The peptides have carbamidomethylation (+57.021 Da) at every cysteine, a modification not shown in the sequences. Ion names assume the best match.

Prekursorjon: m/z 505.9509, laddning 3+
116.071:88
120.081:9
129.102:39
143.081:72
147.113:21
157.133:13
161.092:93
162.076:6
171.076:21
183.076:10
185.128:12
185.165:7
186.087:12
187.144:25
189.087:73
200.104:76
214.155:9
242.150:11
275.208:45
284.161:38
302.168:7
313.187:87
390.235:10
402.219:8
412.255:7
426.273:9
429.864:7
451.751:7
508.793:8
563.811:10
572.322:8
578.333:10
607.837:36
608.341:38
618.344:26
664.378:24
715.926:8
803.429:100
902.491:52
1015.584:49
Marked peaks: {"147.113": "y1 +K", "275.208": "y2 +K", "390.235": "y3 +D", "618.344": "y5 +LD", "803.429": "y7 +GQ", "402.219": "y7 2+", "902.491": "y8 +V", "451.751": "y8 2+", "1015.584": "y9 +L", "572.322": "y10 2+ +Q", "607.837": "y11 2+ +A", "664.378": "y12 2+ +I", "189.087": "b2 +ST", "302.168": "b3 +I", "129.102": "y1-H2O", "563.811": "y10-NH3 2+", "171.076": "b2-H2O", "284.161": "b3-H2O", "161.092": "a2", "157.133": "IA-CO internal", "185.128": "IA internal", "186.087": "GQ internal", "200.104": "AQ internal", "214.155": "QL-CO internal", "242.150": "QL internal", "313.187": "IAQ internal", "412.255": "AQLV internal", "426.273": "IAQL internal", "608.341": "y11 2+ iso1"}
Peptide candidates: {"STIAQLVGQLDDKK": "99%"}
Elemental formula: C65H114N18O23; Calculated monoisotopic mass: 1514.8304 Da; Share of listed intensity explained: 79%; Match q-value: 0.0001; Protein: ATP synthase subunit alpha (atpA, B8C6C6); Order taken from the database: S1-T2, G8-Q9, L10-D11

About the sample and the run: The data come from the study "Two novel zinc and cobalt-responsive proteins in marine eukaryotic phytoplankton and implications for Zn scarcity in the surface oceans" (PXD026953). Recorded for this sample: organism: Thalassiosira pseudonana; strain: CCMP1335; material: whole cells; treatment: zinc added (no cobalt); time: log phase; medium: EDTA-buffered trace metal seawater medium. Protein digestion was performed with trypsin. Spectra were acquired on Q Exactive.